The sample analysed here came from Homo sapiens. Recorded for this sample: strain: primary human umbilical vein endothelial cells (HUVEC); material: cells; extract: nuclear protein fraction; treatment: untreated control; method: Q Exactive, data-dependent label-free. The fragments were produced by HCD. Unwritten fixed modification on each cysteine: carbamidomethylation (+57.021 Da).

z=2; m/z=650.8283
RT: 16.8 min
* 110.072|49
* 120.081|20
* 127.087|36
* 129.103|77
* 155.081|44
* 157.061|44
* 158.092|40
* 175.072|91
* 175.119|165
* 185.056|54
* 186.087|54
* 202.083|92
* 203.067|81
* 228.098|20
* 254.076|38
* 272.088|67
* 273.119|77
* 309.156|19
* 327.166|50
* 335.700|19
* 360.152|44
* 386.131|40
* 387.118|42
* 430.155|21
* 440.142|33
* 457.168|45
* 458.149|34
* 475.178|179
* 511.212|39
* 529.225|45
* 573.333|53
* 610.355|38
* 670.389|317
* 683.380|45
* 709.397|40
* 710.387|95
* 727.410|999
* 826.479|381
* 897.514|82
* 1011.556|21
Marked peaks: 175.119 y1 | 573.333 y5 | 670.389 y6 | 335.700 y6²⁺ | 727.410 y7 | 826.479 y8 | 897.514 y9 | 1011.556 y10 | 203.067 b2 | 475.178 b5 | 158.092 y1-NH3 | 709.397 y7-H2O | 710.387 y7-NH3 | 185.056 b2-H2O | 272.088 b3-H2O | 386.131 b4-H2O | 387.118 b4-NH3 | 457.168 b5-H2O | 458.149 b5-NH3 | 175.072 a2 | 127.087 internal GP-CO | 155.081 internal GP | 186.087 internal NA | 202.083 internal SN | 273.119 internal SNA | 360.152 internal SSNA
Candidate: DSSNAVGPPTTVR, very high
Matched intensity: 86%; Backbone bonds with an ion: 8 of 12; From protein: Extracellular sulfatase Sulf-1 (SULF1, Q8IWU6); Location: 601-613; Species: Homo sapiens; Measured neutral mass: 1299.642 Da; Order taken from the database: D1-S2, P9-V12